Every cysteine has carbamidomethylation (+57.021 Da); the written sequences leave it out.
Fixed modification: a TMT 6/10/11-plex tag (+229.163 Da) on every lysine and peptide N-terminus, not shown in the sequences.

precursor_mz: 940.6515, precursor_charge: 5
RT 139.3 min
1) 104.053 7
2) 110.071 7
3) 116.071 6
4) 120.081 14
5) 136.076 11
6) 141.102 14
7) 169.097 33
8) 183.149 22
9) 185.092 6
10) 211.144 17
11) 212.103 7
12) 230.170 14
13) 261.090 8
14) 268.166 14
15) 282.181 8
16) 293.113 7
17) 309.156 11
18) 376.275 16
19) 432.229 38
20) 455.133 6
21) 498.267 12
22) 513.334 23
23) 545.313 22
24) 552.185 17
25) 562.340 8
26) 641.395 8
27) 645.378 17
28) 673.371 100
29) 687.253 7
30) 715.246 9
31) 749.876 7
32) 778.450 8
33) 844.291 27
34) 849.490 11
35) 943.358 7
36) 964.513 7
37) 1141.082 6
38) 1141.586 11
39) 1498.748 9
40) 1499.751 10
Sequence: SDLQPPNY(+79.97)YEVMEFDPLAPAVTTEAIYEEIDAHQHK
Reliability: 0.50
Also possible: SDLQPPNYY(+79.97)EVMEFDPLAPAVTTEAIYEEIDAHQHK (0.35)
Species: Homo sapiens
Labelled peaks for the leading candidate: 673.371 b4, 432.229 b2, 169.097 int. AP, 844.291 int. PPNY(+79.97)YE, 513.334 y2, 545.313 b3, 183.149 int. PL-CO, 552.185 int. PPNY(+79.97), 645.378 a4, 211.144 int. PL, 376.275 y1, 230.170 intact tag, 141.102 int. AP-CO, 120.081 Imm-F, 268.166 int. PAV, 1141.586 y18 2+ iso1, 309.156 int. PPN, 136.076 Imm-Y, 849.490 y5, 1499.751 y10 iso1, 1498.748 y10, 715.246 int. PPNY(+79.97)Y, 261.090 int. ME, 641.395 y3, 282.181 int. PLA, 778.450 y4, 110.071 Imm-H, 293.113 int. YE, 749.876 y10 2+, 964.513 y6, 104.053 Imm-M, 212.103 int. PN, 1141.082 y18 2+, 455.133 int. PNY(+79.97)

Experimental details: This one is from Homo sapiens. Conditions of this sample: material: epithelial cells; health: HER2-positive breast cancer; extract: phosphotyrosine immunoprecipitation and IMAC phosphopeptide enrichment. Digestion enzyme: trypsin. Measured on Q Exactive (HCD).